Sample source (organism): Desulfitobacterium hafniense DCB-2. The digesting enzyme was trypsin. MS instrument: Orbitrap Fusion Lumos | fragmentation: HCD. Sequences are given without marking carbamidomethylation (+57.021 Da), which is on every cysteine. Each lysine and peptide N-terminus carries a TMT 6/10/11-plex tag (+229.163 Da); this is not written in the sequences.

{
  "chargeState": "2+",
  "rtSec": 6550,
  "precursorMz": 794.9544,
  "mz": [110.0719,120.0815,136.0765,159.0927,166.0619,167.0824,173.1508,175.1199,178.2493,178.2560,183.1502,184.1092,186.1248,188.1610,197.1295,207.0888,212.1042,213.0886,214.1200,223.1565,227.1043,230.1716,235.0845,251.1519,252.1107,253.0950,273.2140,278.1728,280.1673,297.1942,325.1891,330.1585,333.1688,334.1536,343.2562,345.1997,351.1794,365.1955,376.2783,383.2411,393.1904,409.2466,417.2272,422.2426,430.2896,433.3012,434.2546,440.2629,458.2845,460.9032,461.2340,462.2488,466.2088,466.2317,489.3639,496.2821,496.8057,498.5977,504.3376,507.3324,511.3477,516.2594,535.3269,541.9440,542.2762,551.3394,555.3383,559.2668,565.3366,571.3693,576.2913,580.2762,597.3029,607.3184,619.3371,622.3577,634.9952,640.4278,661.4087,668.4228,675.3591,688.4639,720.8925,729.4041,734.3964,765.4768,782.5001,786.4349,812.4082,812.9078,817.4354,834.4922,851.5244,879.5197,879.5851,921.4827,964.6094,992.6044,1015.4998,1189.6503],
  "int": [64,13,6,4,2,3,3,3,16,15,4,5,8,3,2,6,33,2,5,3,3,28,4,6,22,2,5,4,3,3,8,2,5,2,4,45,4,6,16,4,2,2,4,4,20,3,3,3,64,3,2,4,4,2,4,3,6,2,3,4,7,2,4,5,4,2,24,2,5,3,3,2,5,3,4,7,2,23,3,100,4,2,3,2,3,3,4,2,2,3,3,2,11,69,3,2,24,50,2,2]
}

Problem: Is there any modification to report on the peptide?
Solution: No, nothing to report.

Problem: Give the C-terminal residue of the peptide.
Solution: Leucine or isoleucine (L/I)

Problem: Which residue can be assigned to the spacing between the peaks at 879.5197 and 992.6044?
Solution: The gap is 113.0847, which matches leucine or isoleucine (L/I), residue mass 113.0841.

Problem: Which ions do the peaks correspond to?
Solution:
| m/z | ion |
|---|---|
| 110.0719 | imm H |
| 184.1092 | internal PN-CO |
| 186.1248 | internal NV-CO |
| 212.1042 | internal PN |
| 214.1200 | internal NV |
| 223.1565 | internal LH-CO |
| 230.1716 | tag ion |
| 251.1519 | internal LH |
| 252.1107 | internal HN |
| 325.1891 | internal LPN |
| 345.1997 | b1 |
| 351.1794 | internal HNV |
| 365.1955 | internal NLH |
| 422.2426 | internal PLPN |
| 430.2896 | a2 |
| 458.2845 | b2 |
| 462.2488 | internal PNLH |
| 466.2088 | internal HNVD |
| 535.3269 | internal PLPNL |
| 555.3383 | b3 |
| 565.3366 | b8 2+ |
| 576.2913 | internal PNLHN |
| 580.2762 | y5-NH3 |
| 597.3029 | y5 |
| 622.3577 | b9 2+ |
| 640.4278 | a4 |
| 668.4228 | b4 |
| 675.3591 | internal PNLHNV |
| 720.8925 | b11-NH3 2+ |
| 729.4041 | b11 2+ |
| 765.4768 | b5 |
| 786.4349 | parent-NH3 2+ |
| 851.5244 | a6 |
| 879.5197 | b6 |
| 921.4827 | y8 |
| 964.6094 | a7 |
| 992.6044 | b7 |

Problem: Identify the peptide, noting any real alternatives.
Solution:
1) DIPLPNLHNVDL [very high, 99%]